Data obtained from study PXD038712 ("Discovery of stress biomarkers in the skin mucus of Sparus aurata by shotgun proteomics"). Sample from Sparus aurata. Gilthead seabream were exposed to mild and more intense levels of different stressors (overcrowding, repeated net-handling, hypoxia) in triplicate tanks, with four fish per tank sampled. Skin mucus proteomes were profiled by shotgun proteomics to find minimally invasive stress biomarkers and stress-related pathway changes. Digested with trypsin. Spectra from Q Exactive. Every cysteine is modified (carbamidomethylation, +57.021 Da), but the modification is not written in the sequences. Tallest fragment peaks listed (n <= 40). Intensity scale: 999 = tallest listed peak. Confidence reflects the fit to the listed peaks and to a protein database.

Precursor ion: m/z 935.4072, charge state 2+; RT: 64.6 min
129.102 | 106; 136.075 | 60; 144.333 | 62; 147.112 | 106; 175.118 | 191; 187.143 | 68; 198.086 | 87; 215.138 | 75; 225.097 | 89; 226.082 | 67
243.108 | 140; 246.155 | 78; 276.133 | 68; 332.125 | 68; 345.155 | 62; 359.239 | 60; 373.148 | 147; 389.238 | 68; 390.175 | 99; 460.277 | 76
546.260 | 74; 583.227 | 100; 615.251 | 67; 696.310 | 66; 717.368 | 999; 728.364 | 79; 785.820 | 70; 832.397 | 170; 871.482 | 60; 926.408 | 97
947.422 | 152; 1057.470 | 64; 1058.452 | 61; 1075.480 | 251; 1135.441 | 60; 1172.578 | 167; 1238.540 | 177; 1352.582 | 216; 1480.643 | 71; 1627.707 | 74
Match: QNFQNYQDDPCTLAR, good
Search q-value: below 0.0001
From protein: Signal transducer and activator of transcription (stat2, A0A671TJ82)
Position in protein: 89-103
Taxon: Sparus aurata
Observed mass: 1868.800 Da
Ions assigned:
129.102 | 106 n/a; 136.075 | 60 imm(Y); 144.333 | 62 n/a; 147.112 | 106 n/a; 175.118 | 191 y1; 187.143 | 68 TL-CO internal; 198.086 | 87 n/a; 215.138 | 75 TL internal; 225.097 | 89 b2-H2O; 226.082 | 67 b2-NH3
243.108 | 140 b2; 246.155 | 78 y2; 276.133 | 68 FQ internal; 332.125 | 68 n/a; 345.155 | 62 n/a; 359.239 | 60 y3; 373.148 | 147 b3-NH3; 389.238 | 68 n/a; 390.175 | 99 b3; 460.277 | 76 n/a
546.260 | 74 n/a; 583.227 | 100 n/a; 615.251 | 67 b5-NH3; 696.310 | 66 n/a; 717.368 | 999 y6; 728.364 | 79 n/a; 785.820 | 70 n/a; 832.397 | 170 y7; 871.482 | 60 n/a; 926.408 | 97 prec-H2O(2+)
947.422 | 152 y8; 1057.470 | 64 y9-H2O; 1058.452 | 61 y9-NH3; 1075.480 | 251 y9; 1135.441 | 60 b9-H2O; 1172.578 | 167 n/a; 1238.540 | 177 y10; 1352.582 | 216 y11; 1480.643 | 71 y12; 1627.707 | 74 y13